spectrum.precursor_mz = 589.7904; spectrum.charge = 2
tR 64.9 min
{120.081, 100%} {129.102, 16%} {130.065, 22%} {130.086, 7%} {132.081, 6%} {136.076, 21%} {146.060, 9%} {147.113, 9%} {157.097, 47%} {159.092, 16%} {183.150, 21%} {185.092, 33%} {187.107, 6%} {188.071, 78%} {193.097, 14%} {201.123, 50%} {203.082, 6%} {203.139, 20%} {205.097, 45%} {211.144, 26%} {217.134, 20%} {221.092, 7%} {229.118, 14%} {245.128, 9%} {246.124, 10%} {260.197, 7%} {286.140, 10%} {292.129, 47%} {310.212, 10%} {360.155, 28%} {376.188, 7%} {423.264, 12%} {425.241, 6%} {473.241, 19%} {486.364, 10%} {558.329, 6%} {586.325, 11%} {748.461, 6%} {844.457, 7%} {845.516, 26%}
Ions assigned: {"205.097": "y(1) +W", "292.129": "y(2) +S", "229.118": "b(2) +DL", "286.140": "b(3) +G", "201.123": "a(2)", "310.212": "internal PLV", "136.076": "Y immonium", "159.092": "W immonium"}
Possible sequences:
1) DLGYEPLVSW	0.60
Neutral mass: 1177.566 Da

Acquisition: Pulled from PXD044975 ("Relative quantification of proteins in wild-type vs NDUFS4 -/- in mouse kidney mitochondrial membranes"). The specimen is from Mus musculus. Sample conditions: material: kidney mitochondrial membranes; genotype: Ndufs4 knockout (-/-); health: Leigh syndrome model; time: age 4-5 weeks. Enzyme used for proteolysis: trypsin. Run on Q Exactive HF, fragmented with HCD.